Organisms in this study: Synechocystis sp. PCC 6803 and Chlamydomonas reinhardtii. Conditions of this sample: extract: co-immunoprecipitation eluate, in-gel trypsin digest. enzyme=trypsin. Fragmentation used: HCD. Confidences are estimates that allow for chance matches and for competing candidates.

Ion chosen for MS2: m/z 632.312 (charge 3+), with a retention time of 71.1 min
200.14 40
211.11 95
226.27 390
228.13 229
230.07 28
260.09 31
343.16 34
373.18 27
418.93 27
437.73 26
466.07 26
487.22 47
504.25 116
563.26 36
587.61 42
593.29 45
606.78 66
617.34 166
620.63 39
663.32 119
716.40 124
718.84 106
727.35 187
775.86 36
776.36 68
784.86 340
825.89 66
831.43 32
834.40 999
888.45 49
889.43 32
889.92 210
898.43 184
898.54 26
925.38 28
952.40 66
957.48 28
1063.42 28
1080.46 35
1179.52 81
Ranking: not identified
Observed mass: 1893.914 Da